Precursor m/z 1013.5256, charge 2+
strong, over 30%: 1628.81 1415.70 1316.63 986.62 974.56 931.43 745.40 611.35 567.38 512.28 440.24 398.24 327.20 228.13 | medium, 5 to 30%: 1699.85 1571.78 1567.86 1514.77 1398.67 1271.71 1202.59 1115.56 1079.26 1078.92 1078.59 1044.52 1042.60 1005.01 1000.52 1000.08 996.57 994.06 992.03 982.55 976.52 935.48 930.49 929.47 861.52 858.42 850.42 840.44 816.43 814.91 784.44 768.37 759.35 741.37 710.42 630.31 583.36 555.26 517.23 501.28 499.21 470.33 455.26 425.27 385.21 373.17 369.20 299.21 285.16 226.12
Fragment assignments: 228.13 is b2; 285.16 is int(VAGG); 299.21 is a3; 327.20 is b3; 369.20 is y3; 398.24 is b4; 440.24 is y4; 455.26 is b5; 512.28 is b6; 555.26 is y5; 583.36 is a7; 611.35 is b7; 710.42 is b8; 768.37 is y7; 814.91 is y16 2+; 850.42 is y17 2+; 931.43 is y8; 935.48 is y19 2+; 1005.01 is parent-NH3 2+; 1044.52 is y9; 1078.59 is b12-NH3; 1115.56 is y10; 1202.59 is y11; 1316.63 is y12; 1398.67 is y13-NH3; 1415.70 is y13; 1514.77 is y14; 1571.78 is y15; 1628.81 is y16; 1699.85 is y17
First choice: (+43.01)-LAVAGGVVNSALYNVDAGHR
Confidence: confident
PTMs: carbamylation on the N-terminus; Chemical formula: C87H140N28O28; Mass error: -1.3 ppm; Cleavages seen: 16 of 19; Protein match: Prohibitin 1 (PHB1, P35232); Protein positions: 16-35; Species: Homo sapiens

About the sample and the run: In terms of species, the sample is from Homo sapiens. Experimental condition: strain: BT-474; material: cultured breast cancer cells; extract: full proteome, hydrophilic strong anion exchange fractionation; fraction: 6. Precursors were fragmented using HCD.